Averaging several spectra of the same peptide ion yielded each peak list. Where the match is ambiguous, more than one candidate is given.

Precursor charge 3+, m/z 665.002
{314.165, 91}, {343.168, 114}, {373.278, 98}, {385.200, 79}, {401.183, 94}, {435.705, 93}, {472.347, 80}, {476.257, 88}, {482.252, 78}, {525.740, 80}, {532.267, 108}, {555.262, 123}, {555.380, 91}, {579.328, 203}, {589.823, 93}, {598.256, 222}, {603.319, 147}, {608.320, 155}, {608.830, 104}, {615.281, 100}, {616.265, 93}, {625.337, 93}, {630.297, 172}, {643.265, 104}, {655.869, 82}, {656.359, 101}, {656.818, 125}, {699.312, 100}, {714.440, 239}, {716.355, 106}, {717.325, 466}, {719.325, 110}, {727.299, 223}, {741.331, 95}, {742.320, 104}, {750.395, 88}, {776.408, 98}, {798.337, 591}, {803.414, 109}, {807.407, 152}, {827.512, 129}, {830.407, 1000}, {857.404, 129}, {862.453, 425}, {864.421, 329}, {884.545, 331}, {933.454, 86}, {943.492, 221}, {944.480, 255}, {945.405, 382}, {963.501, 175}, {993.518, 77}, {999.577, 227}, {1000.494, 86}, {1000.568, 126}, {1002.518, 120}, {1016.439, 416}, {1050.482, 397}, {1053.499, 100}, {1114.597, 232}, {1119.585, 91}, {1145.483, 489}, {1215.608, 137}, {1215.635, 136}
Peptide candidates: {"NFRPDSLLGEGGFGHVYK": 0.99}
Intensity explained: 32% | Bonds covered: 9 of 17
Labelled peaks: 401.183 = b3-NH3; 525.740 = y10 2+; 603.319 = y5; 630.297 = b5; 699.312 = b6-H2O; 717.325 = b6; 750.395 = y6; 807.407 = y7; 830.407 = b7; 857.404 = y16-H2O 2+; 864.421 = y8; 943.492 = b8; 944.480 = b8 13C; 1000.494 = b9; 1050.482 = y10

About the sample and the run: Sample: Zea mays. Precursors were fragmented using CID.